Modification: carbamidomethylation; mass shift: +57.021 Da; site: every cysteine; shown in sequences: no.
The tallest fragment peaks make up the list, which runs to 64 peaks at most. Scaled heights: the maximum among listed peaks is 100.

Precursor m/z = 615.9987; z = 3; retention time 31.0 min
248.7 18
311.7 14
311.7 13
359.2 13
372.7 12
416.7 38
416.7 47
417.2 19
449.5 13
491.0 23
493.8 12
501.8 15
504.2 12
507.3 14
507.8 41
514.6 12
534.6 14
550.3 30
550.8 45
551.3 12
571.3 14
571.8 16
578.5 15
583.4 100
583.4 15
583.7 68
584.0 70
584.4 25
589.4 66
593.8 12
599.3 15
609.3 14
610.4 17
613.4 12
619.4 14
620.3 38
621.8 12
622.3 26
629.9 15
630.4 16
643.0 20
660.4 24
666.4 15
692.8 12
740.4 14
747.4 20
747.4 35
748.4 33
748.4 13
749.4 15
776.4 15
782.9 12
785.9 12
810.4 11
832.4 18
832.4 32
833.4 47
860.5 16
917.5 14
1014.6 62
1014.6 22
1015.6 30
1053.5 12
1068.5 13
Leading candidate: RRAS(ph)APLPGLSAPGRLF (0.90)
Modifications: phosphorylation on S4; Elemental formula: C79H133N26O23P; Calculated mass: 1844.9775 Da; Explained intensity: 39%; Cleavages seen: 7 of 16; Protein's organism: Homo sapiens; Neutral mass: 1844.974 Da; Stretches of unproven order: R1-A5, P6-L7, P13-F17
Peaks accounted for: 589.4 -> y5, 660.4 -> y6, 747.4 -> y7, 860.5 -> y8, 917.5 -> y9, 1014.6 -> y10, 507.8 -> y10 2+, 622.3 -> b5, 832.4 -> b7, 493.8 -> b9 2+, 550.3 -> b10 2+, 593.8 -> b11 2+, 571.3 -> y5-H2O, 620.3 -> b12-H2O 2+, 311.7 -> b5 2+ or b6-H3PO4 2+, 416.7 -> b7 2+ or b8-H3PO4 2+, 583.4 -> prec-H3PO4 3+, 610.4 -> prec-H2O 3+

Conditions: Origin (species): Homo sapiens. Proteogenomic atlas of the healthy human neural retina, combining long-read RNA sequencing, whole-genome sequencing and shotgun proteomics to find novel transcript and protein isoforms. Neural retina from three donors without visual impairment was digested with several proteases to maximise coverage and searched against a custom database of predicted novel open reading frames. The sample: material: neural retina; clinical group: healthy (no visual impairment). Enzyme: chymotrypsin. MS/MS acquired on timsTOF Pro 2. Fragments were measured at unit resolution, so match them within 0.5 m/z.